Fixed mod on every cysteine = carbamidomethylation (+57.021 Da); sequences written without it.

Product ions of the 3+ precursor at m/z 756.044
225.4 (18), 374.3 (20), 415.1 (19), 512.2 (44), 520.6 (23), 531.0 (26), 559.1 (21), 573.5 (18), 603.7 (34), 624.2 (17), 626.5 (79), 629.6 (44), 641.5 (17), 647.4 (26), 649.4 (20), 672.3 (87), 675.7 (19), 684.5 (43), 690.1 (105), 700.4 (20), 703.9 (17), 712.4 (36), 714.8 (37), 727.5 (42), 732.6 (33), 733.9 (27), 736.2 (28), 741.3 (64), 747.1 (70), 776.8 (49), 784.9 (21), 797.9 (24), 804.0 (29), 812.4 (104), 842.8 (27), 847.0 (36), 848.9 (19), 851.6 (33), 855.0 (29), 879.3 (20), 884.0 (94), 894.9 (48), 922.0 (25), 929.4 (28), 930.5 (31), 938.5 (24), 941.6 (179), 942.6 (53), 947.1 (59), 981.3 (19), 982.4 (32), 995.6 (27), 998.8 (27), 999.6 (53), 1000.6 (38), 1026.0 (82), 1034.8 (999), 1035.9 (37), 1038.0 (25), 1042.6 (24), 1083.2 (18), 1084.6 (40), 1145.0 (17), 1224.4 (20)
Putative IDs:
- VVADDGSAATSDIISGINLAAQR with a sodium ion in place of a proton (+21.982 Da); the site is not settled 90%
Protein match: Peptidase S8/S53 domain-containing protein (M408DRAFT_16108, A0A0C3BCK6); Organism: Serendipita vermifera; Observed mass: 2265.110 Da
Marked peaks:
mz,ion
1034.8,y21(2+)
941.6,y19(2+)
690.1,y13(2+)
812.4,y16(2+)
884.0,y18(2+)
672.3,y6
947.1,b20(2+)
855.0,b18(2+)
929.4,y9
797.9,b17(2+)
1042.6,y10
374.3,y3
1224.4,b13

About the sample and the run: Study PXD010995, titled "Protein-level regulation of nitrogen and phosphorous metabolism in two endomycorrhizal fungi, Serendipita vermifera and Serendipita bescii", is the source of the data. The material is from Serendipita vermifera MAFF 305830. Digest: trypsin. The fragment scans are low resolution (about ±0.5 m/z).